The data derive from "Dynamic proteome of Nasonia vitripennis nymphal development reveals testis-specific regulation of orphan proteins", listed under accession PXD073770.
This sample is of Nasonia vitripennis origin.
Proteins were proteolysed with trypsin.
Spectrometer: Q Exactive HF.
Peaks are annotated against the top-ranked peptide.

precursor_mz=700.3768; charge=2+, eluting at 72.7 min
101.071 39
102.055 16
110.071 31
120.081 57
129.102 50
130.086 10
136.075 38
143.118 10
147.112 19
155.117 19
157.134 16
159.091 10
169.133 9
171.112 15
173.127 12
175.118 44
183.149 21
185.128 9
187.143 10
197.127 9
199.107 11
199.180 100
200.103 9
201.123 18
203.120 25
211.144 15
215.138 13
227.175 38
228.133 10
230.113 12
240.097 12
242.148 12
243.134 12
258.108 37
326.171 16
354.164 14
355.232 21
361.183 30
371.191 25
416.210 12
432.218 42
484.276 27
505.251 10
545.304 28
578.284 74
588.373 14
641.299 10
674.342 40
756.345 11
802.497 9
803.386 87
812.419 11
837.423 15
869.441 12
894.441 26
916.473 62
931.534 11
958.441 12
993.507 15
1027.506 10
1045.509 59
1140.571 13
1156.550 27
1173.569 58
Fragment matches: y(1) +R at 175.118, y(3) +GE at 361.183, y(4) +A at 432.218, y(5) +I at 545.304, y(6) +E at 674.342, y(7) +E at 803.386, y(8) +I at 916.473, y(9) +E at 1045.509, y(10) +Q at 1173.569, b(2) +LI at 227.175, b(3) +Q at 355.232, b(4) +E at 484.276, y(9)-18 at 1027.506, y(10)-17 at 1156.550, y(10)-18^2+ at 578.284, b(7)-18 at 837.423, a(2) at 199.180, int(IA-28) at 157.134, int(IA) at 185.128, int(EI-28) at 215.138, int(QE-28) at 230.113, int(QE-18) at 240.097, int(IQ) at 242.148, int(EI) at 243.134, int(QE) at 258.108, int(IQE) at 371.191, Q immonium at 101.071, E immonium at 102.055
Candidates:
  LIQEIEEIAGER: 99%
PTMs: none
Theoretical neutral mass: 1398.7355 Da
Share of listed intensity explained: 61%
Backbone bonds with an ion: 9 of 11
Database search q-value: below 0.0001
Protein: Enoyl reductase (ER) domain-containing protein (100119905, A0A7M7HDZ6)
Position in protein: 247-258
Species: Nasonia vitripennis
Measured neutral mass: 1398.739 Da
Residues whose order the peaks leave open: G10-E11
Likely co-fragmented peptide: VMAGALEGDIFVGPVAEEHR, charge 3, m/z 699.69; its peaks: y(5) at 641.299, y(8) at 894.441, y(9) at 993.507, y(10) at 1140.571